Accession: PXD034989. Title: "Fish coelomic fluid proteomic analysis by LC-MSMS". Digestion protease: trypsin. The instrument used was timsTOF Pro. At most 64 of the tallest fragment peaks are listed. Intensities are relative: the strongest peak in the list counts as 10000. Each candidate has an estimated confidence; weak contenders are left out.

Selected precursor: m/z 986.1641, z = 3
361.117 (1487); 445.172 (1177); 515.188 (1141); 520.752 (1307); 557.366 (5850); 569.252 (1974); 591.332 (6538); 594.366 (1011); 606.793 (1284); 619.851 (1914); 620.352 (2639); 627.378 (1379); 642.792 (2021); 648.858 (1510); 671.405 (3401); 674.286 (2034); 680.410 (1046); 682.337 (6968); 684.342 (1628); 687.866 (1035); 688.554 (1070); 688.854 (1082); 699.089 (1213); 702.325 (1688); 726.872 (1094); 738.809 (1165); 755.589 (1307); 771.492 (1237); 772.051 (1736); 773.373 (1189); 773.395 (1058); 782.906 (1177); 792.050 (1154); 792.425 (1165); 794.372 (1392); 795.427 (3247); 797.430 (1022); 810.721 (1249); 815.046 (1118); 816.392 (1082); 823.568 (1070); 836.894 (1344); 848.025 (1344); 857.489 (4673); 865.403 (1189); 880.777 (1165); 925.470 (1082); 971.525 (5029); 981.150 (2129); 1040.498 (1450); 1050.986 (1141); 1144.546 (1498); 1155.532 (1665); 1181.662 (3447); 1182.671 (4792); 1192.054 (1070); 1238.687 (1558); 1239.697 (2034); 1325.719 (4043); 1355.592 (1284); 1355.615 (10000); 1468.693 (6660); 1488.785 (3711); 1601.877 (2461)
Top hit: DPGGELLIGGMDEALYSGPINWNPVTLK
How sure: tentative
Other possibilities: DPGGELLLGGMDEALYSGPINWNPVTLK - tentative
Neutral mass: 2955.470 Da
Identified fragments for the leading candidate: 361.117 [internal-GGMD] | 557.366 [y5] | 569.252 [b6] | 591.332 [y10^2] | 619.851 [y11^2] | 620.352 [y11^2+i] | 671.405 [y6] | 682.337 [b7] | 792.425 [y14-H2O^2] | 795.427 [b8] | 857.489 [y7] | 971.525 [y8] | 1040.498 [b11] | 1155.532 [b12] | 1181.662 [y10] | 1182.671 [y10+i] | 1238.687 [y11] | 1239.697 [y11+i] | 1325.719 [y12] | 1355.615 [b14] | 1468.693 [b15] | 1488.785 [y13] | 1601.877 [y14]